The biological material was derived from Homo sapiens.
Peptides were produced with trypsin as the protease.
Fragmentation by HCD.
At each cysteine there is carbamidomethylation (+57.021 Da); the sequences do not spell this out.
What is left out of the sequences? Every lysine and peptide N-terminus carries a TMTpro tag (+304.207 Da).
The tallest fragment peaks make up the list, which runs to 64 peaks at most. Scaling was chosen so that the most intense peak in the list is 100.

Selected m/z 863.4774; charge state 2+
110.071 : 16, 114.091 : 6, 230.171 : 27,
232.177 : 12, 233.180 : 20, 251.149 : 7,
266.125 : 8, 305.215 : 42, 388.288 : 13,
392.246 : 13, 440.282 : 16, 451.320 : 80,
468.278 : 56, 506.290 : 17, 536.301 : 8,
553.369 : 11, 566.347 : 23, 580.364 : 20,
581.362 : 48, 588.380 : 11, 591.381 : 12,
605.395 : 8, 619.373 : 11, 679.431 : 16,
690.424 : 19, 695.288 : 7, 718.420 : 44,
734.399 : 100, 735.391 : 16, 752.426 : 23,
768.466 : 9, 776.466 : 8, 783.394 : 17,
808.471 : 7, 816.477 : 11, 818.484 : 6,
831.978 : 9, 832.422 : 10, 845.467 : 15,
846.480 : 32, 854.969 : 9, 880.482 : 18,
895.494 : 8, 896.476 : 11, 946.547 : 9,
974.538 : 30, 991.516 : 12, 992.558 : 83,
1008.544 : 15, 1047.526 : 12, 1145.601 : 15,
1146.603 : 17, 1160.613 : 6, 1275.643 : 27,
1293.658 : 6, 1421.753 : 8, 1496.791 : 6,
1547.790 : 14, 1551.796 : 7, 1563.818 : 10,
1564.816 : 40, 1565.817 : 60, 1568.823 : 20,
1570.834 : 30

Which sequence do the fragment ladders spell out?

Given a precursor m/z of 863.4774 and a charge of 2+, the neutral mass equals 1724.940 Da.

y ladder (C-terminus first), start = water + proton (19.018):
y1 451.320: +432.302 = K(+304.21)
y2 566.347: +115.027 = D
y3 752.426: +186.079 = W
y4 880.482: +128.056 = Q
y5 1008.544: +128.062 = Q
y6 1145.601: +137.057 = H
From the last y ion to the whole peptide (MH+): 580.35 = a gap, perhaps L/I + Y, after taking off the terminal +304.21

b ladder as read from the N-terminus, with a proton (1.007) as the base:
b1 468.278: +467.271 = Y with the terminal +304.21
b2 581.362: +113.084 = L/I
b3 718.420: +137.058 = H
b4 846.480: +128.060 = Q
b5 974.538: +128.058 = Q
b6 1160.613: +186.075 = W
b7 1275.643: +115.030 = D
Last b ion to whole peptide (MH+, less water): 432.29 = K(+304.21)

The peptide assignment is YLHQQWDK, for which the calculated mass is 1724.950 Da. The masses do not tell L from I, so that choice is not read from the ladders.

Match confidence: fairly confident, 90%
Fragment assignments:
451.320,y1
468.278,b1
581.362,b2
718.420,b3
305.215,cleaved tag
846.480,b4
974.538,b5
1275.643,b7
752.426,y3
566.347,y2
690.424,a3
880.482,y4
1146.603,y6 iso1
110.071,imm(H)
440.282,a1
1008.544,y5
1145.601,y6
991.516,y5-NH3
553.369,a2
854.969,precursor-NH3^2
946.547,a5
818.484,a4
1160.613,b6